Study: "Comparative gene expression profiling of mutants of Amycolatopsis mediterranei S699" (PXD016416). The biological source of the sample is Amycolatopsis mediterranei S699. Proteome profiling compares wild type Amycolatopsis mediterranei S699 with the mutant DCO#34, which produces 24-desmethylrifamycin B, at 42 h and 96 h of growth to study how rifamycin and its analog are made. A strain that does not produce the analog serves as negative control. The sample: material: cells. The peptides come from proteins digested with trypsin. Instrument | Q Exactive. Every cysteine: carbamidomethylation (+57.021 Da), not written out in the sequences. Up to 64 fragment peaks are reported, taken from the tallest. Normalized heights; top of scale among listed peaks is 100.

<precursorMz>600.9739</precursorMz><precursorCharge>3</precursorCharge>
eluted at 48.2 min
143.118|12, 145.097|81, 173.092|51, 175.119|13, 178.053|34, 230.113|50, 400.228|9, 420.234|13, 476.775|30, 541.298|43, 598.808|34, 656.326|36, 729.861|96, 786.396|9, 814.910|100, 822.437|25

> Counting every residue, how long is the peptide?
16 residues.

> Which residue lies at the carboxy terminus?
R, that is, arginine.

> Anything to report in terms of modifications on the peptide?
No, there is none to report.

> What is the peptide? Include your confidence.
TAGLFDDELPWRPGAR [99%]

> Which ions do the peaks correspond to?
145.10 a2, 173.09 b2, 175.12 y1, 230.11 b3, 400.23 y4, 420.23 y7^2+, 476.78 y8^2+, 541.30 y9^2+, 598.81 y10^2+, 656.33 y11^2+, 729.86 y12^2+, 786.40 y13^2+, 814.91 y14^2+, 822.44 y7-NH3